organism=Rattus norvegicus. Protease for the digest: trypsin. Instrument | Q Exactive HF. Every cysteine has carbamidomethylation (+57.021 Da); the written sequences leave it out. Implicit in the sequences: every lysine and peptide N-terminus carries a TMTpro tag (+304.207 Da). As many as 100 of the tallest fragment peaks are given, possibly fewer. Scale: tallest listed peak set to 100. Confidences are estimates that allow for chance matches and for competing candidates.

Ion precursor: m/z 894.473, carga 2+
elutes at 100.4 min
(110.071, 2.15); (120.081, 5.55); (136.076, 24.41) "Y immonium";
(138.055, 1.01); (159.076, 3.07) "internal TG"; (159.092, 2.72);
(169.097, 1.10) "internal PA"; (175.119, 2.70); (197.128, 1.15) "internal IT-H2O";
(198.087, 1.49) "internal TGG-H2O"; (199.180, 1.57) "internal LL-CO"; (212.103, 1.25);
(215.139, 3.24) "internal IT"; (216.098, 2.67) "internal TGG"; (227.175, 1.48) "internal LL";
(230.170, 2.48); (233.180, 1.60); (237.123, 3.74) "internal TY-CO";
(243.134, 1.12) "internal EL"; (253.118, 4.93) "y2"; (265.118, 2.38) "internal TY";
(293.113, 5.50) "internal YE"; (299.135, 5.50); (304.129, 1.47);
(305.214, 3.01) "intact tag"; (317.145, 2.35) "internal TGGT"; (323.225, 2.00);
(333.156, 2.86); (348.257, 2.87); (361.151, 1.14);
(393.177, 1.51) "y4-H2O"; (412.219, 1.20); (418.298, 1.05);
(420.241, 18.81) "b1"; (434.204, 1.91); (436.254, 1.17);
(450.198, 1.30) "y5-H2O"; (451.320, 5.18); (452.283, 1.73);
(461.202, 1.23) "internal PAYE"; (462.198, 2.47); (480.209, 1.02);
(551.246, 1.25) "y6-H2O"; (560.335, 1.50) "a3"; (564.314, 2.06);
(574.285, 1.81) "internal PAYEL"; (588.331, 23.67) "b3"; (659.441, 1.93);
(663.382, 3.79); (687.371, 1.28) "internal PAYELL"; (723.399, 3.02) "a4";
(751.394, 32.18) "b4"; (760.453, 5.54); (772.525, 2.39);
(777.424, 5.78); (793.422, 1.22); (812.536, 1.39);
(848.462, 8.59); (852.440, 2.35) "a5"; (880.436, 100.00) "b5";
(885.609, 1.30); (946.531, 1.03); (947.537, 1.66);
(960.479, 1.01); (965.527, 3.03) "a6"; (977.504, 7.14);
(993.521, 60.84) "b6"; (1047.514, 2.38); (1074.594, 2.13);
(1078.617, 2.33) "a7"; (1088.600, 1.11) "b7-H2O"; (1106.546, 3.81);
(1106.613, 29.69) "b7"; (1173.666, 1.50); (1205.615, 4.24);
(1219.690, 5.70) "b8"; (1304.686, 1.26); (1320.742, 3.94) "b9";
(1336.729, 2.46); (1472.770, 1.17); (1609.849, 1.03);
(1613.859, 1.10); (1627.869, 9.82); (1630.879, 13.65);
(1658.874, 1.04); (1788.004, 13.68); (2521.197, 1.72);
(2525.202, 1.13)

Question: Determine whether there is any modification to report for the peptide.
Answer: None.

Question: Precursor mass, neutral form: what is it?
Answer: With 1.00728 as the proton mass, (m/z − 1.00728) × 2 = 1786.931 Da.

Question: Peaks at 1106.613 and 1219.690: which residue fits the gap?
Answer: The spacing comes out at 113.077. That corresponds to leucine or isoleucine (L/I), residue mass 113.084.

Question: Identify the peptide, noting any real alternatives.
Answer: DPAYELLITGGTYA - 99%

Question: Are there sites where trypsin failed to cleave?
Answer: None were missed.

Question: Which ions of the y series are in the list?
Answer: y2.

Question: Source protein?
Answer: Tetraspanin (Tspan3, F7F5Z9), residues 240 to 253.